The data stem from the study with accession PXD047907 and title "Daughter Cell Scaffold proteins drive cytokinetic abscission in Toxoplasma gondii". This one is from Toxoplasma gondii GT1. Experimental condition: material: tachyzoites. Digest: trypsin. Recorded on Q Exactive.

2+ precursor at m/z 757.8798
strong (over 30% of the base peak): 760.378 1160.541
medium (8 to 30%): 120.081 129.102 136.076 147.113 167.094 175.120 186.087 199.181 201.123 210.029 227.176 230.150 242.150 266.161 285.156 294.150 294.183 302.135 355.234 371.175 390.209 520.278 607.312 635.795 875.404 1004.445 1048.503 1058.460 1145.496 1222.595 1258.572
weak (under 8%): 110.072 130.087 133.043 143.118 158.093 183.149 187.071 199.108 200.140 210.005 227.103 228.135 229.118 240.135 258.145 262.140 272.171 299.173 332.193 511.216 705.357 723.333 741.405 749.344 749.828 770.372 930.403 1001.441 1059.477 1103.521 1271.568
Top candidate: LLQGVEDPC[+57.0215]LSQR (0.90)
Mass error: -7.1 ppm
Backbone bonds with an ion: 8 of 12
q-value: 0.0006
Source protein: CNH domain-containing protein (TGGT1_315530, S7VV57)
Location: 679-691
Observed mass: 1513.745 Da
Order not shown by the fragments: P8-L10, S11-Q12
Assignments:
m/z 133.04: immonium C(cam)
m/z 158.09: y1-NH3
m/z 175.12: y1
m/z 199.18: a2
m/z 227.18: b2
m/z 285.16: internal-QGV
m/z 299.17: internal-LQG
m/z 355.23: b3
m/z 371.18: internal-PC[+57.0215]L
m/z 390.21: y3
m/z 635.80: y11-H2O^2
m/z 760.38: y6
m/z 875.40: y7
m/z 1004.45: y8
m/z 1103.52: y9
m/z 1160.54: y10
m/z 1271.57: y11-NH3